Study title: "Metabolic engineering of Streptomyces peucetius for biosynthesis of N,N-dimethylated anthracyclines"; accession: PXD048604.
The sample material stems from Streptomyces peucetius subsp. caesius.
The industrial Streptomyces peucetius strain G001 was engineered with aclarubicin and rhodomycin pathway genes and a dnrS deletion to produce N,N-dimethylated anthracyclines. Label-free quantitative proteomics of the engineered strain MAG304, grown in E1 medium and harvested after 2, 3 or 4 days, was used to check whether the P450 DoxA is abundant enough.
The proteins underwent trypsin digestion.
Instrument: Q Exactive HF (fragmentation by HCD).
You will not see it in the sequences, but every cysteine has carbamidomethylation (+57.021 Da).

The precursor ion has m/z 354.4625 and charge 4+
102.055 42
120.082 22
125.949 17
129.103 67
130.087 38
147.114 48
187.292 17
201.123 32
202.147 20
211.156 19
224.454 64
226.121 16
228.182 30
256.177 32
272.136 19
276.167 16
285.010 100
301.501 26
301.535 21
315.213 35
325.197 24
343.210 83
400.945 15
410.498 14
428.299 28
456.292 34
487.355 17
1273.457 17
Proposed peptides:
* RVSLEDLDKVLK, 90%
PTMs: none | Chemical formula: C62H111N17O20 | Monoisotopic mass: 1413.8191 Da | Bonds covered: 5 of 11 | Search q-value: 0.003 | Observed mass: 1413.821 Da
Peak annotations: 343.210 b3, 129.103 y1-H2O, 147.114 y1, 102.055 Imm-E, 130.087 y1-NH3, 315.213 a3, 456.292 b4, 256.177 b2, 228.182 a2, 428.299 a4, 325.197 b3-H2O, 487.355 y4